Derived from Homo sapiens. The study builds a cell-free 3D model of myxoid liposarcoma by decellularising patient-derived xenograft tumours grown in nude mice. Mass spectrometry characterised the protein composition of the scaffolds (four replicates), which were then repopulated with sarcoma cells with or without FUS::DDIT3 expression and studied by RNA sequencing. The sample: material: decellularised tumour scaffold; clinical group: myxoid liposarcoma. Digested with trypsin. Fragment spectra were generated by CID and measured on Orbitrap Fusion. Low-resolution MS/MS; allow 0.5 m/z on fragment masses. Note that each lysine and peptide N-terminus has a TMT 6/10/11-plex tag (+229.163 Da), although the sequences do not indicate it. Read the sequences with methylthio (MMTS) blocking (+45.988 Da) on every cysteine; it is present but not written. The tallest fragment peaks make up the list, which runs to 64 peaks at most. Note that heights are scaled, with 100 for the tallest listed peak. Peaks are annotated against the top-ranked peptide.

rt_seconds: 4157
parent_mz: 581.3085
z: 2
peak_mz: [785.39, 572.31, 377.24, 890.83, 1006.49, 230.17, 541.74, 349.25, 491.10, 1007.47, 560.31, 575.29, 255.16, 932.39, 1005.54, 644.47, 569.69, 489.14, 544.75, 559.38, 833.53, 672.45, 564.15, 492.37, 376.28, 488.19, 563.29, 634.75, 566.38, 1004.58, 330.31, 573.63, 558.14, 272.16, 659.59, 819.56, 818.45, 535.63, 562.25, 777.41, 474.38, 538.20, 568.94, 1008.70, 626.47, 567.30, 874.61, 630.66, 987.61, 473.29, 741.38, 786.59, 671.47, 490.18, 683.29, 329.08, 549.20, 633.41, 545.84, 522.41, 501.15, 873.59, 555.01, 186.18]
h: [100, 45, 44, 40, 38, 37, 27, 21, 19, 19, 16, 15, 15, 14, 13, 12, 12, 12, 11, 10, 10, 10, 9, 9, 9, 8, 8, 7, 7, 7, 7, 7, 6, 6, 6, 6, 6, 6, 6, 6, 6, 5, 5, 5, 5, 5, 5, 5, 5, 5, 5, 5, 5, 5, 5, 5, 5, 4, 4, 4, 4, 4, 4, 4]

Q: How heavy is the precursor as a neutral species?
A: Neutral mass: 1160.602 Da; formula: (m/z − 1.00728) × 2.

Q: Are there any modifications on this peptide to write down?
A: No modifications to list.

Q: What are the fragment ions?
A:
272.16 → y2
575.29 → y5
785.39 → y7
377.24 → b1
474.38 → b2
644.47 → b4
741.38 → b5
987.61 → b7
255.16 → y2-NH3
501.15 → y4-NH3
626.47 → b4-H2O
349.25 → a1
559.38 → a3
572.31 → prec-H2O++

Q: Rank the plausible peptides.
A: FPLGPCPR (near certain)

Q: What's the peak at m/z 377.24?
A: At m/z 377.24 the ion is b1, which denotes the first residue (F), charge 1+.

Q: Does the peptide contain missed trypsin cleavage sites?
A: Missed sites: 0.